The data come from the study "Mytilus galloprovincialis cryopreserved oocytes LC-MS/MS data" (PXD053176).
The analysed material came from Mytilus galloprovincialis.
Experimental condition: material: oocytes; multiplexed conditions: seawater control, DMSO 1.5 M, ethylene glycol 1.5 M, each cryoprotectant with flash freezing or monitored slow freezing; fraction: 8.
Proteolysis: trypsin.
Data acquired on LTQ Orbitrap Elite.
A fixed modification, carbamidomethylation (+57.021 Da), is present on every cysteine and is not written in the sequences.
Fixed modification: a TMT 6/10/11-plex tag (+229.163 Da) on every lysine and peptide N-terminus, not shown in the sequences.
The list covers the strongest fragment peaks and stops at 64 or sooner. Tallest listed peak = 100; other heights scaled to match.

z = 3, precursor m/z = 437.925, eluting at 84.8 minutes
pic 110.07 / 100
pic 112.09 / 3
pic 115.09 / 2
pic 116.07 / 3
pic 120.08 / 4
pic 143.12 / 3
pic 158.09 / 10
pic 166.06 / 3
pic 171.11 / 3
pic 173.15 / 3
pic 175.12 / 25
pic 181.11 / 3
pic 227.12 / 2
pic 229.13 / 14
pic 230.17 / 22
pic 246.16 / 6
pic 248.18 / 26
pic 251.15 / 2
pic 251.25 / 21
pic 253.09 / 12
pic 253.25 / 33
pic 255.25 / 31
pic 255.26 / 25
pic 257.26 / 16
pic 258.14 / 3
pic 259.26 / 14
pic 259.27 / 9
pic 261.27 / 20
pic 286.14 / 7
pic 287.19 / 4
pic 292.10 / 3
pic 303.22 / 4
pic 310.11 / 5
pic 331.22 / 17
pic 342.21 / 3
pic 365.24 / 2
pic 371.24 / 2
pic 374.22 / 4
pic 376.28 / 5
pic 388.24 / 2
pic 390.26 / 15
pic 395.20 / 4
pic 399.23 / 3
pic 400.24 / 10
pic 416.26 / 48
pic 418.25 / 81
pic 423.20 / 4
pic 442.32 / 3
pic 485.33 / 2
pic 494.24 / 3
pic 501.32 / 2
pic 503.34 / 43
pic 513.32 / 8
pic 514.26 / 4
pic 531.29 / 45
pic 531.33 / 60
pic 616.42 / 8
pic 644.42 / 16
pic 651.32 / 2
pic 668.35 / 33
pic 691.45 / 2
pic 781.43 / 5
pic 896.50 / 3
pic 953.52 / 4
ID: TSLIHDGLAR
Probability: 90%
Modified residues: only the fixed ones
Elemental formula: C54[13C]4H99N16[15N]O17
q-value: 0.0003
Protein: 40S ribosomal protein S12 (MGAL_10B089886, A0A8B6D961)
Position in protein: 30-39
Organism: Mytilus galloprovincialis
Order taken from the database: none
Interpreted peaks: 110.07 is immonium H; 112.09 is immonium R-NH3; 143.12 is internal GL-CO; 158.09 is y1-NH3; 171.11 is internal GL; 175.12 is y1; 229.13 is y2-NH3; 230.17 is intact tag; 246.16 is y2; 251.15 is internal IH; 253.09 is internal HD; 286.14 is internal DGL; 303.22 is a1; 310.11 is internal HDG; 331.22 is b1; 342.21 is y3-NH3; 390.26 is a2; 399.23 is y4-NH3; 400.24 is b2-H2O; 416.26 is y4; 418.25 is b2; 423.20 is internal IHDG; 503.34 is a3; 513.32 is b3-H2O; 514.26 is y5-NH3; 531.29 is y5; 531.33 is b3; 616.42 is a4; 644.42 is b4; 651.32 is y6-NH3; 668.35 is y6; 781.43 is y7; 896.50 is b6; 953.52 is b7